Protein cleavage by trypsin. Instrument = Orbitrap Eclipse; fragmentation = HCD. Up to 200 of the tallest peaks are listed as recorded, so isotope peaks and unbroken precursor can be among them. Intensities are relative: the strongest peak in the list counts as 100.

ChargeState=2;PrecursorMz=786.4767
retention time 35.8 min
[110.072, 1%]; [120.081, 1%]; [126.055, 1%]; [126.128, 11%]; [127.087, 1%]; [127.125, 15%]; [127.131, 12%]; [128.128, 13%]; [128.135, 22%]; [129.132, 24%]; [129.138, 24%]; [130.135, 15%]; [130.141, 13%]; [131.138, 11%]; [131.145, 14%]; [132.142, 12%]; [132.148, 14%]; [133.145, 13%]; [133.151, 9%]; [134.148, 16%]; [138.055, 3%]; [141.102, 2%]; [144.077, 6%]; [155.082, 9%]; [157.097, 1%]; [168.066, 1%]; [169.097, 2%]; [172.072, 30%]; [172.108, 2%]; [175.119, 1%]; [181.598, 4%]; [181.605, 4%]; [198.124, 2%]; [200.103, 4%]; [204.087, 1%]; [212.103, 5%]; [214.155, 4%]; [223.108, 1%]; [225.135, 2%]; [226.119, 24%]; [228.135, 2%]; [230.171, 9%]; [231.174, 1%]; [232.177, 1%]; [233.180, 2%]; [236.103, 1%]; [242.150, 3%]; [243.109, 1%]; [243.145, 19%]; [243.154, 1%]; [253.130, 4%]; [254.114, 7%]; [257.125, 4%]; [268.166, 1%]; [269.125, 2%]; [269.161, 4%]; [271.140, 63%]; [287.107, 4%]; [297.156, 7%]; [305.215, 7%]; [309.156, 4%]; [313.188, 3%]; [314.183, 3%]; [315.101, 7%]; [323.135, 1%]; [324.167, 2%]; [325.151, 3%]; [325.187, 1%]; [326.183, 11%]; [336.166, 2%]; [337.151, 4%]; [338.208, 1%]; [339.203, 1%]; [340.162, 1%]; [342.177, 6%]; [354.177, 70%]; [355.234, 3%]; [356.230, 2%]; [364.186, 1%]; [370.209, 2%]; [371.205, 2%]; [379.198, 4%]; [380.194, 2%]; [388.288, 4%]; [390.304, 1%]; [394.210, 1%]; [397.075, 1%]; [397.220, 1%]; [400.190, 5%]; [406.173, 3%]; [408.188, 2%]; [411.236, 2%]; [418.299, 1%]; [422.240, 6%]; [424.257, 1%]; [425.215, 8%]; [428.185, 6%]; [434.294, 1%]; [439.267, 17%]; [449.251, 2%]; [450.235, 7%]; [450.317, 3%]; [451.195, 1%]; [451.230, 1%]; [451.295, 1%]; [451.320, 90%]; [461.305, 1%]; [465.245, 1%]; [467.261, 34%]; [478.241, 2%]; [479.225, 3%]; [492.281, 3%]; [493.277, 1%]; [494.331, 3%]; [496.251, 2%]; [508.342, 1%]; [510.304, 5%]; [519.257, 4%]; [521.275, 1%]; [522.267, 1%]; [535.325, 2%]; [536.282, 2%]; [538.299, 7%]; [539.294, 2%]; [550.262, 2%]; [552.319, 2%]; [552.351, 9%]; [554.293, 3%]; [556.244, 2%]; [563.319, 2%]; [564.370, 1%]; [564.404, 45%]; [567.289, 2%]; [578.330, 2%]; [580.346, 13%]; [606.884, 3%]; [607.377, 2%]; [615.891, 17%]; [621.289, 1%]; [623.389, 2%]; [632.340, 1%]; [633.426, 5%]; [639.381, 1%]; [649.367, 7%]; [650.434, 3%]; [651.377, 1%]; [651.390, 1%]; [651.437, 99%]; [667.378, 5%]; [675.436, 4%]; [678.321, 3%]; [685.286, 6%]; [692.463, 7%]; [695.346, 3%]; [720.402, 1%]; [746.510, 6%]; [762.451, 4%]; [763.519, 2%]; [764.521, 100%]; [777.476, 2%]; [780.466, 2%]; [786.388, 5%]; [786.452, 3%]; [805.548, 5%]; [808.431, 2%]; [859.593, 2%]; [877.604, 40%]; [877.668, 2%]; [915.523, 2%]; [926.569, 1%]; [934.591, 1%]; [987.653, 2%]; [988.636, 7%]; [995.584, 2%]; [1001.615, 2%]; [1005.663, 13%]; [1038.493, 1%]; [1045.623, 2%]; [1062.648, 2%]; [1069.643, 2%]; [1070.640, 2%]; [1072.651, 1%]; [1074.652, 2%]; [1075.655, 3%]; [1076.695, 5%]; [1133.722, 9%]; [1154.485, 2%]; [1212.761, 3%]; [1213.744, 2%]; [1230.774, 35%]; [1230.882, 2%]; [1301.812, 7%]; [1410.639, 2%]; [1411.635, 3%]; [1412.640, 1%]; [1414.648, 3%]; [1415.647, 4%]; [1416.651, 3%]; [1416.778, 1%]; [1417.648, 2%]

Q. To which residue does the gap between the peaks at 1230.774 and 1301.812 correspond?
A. The residue mass of alanine (A) is 71.037, which matches the gap of 71.038.

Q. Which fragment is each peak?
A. reporter (126.13); internal PG-28 (127.09); reporter (127.13); reporter (127.13); reporter (128.13); reporter (128.14); reporter (129.13); reporter (129.14); reporter (130.14); reporter (130.14); reporter (131.14); reporter (131.15); reporter (132.14); reporter (132.15); reporter (133.15); reporter (133.15); reporter (134.15); internal AP-28 (141.10); a2 (144.08); internal PG (155.08); internal GV (157.10); internal AP (169.10); b2 (172.07); internal AQ-28 (172.11); internal AQ (200.10); internal QI-28 (214.16); internal APG (226.12); internal GVA (228.14); internal QI (242.15); a3 (243.15); internal QI M+1 (243.15); b3-18 (253.13); b3-17 (254.11); internal GAQ (257.13); internal VAP (268.17); b3 (271.14); internal APGA (297.16); tag ion (305.22); internal AQI (313.19); a4 (314.18); b4-18 (324.17); b4-17 (325.15); internal GVAP (325.19); b4 (342.18); internal PGAQ (354.18); internal QIL (355.23); internal GAQI (370.21); y1-17 (434.29); y1 (451.32); internal PGAQI (467.26); b6-18 (478.24); b6-17 (479.23); y6-18^2 (494.33); b6 (496.25); a7 (539.29); b7-17 (550.26); y2 (564.40); b7 (567.29); internal PGAQIL (580.35); y9-18^2 (606.88); y9-17^2 (607.38); y9^2 (615.89); y3-18 (633.43); y3 (651.44); b8-17 (678.32); b8 (695.35); y4-18 (746.51); y4 (764.52); precursor-18^2 (777.48); b9 (808.43); y5-18 (859.59); y5 (877.60); y6-18 (987.65); y6-17 (988.64); y6 (1005.66); y7 (1076.70); y8 (1133.72); y9-18 (1212.76); y9-17 (1213.74); y9 (1230.77); y10 (1301.81)

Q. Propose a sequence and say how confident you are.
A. NGVAPGAQILSIK[+304.2071] - 99%

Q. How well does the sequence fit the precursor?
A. m/z calculated: 786.4756. Resulting error: +1.3 ppm.

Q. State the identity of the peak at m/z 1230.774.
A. What appears at m/z 1230.774 is y9, namely the last 9 residues (PGAQILSIK), charge 1+.